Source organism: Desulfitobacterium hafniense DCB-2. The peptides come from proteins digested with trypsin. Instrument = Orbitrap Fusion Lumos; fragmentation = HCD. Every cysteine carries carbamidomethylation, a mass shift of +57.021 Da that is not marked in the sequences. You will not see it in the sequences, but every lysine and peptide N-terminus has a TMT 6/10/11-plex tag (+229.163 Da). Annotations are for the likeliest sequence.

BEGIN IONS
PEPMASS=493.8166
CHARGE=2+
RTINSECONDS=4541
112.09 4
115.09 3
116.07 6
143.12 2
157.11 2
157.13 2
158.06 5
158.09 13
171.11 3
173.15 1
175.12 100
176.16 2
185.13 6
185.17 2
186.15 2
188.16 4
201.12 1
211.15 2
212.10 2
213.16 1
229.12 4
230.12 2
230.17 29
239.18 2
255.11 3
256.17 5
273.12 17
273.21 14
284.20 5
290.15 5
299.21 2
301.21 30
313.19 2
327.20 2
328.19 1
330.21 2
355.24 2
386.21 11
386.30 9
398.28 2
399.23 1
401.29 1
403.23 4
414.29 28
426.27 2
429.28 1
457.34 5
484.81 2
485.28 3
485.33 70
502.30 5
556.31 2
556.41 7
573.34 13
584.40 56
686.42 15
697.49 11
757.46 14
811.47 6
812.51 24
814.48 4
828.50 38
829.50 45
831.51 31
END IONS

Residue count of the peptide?
Residue count: 7.

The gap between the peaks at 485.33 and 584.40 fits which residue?
The observed gap, 99.07, agrees with the residue mass of valine (V), 99.07.

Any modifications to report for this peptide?
No modification to report.

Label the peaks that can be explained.
175.12: y(1) +R | 290.15: y(2) +D | 403.23: y(3) +L | 502.30: y(4) +V | 573.34: y(5) +A | 686.42: y(6) +I | 301.21: b(1) +A | 414.29: b(2) +I | 485.33: b(3) +A | 584.40: b(4) +V | 697.49: b(5) +L | 812.51: b(6) +D | 157.11: y(1)-H2O | 158.09: y(1)-NH3 | 273.12: y(2)-NH3 | 386.21: y(3)-NH3 | 485.28: y(4)-NH3 | 556.31: y(5)-NH3 | 273.21: a(1) | 386.30: a(2) | 457.34: a(3) | 556.41: a(4) | 484.81: p-H2O++ | 143.12: internal AV-CO | 157.13: internal IA-CO | 171.11: internal AV | 185.13: internal IA | 185.17: internal VL-CO | 201.12: internal LD-CO | 213.16: internal VL | 229.12: internal LD | 284.20: internal IAV | 328.19: internal VLD | 399.23: internal AVLD | 112.09: imm R-NH3 | 230.17: tag ion

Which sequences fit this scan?
AIAVLDR (prob. 99%)

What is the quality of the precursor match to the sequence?
Error +6.4 ppm vs. calculated m/z 493.8134.

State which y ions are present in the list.
y1, y2, y3, y4, y5 and y6.

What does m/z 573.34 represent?
For m/z 573.34, the assignment is y(5): the last 5 residues (AVLDR), charge 1+.

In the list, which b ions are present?
b1, b2, b3, b4, b5 and b6.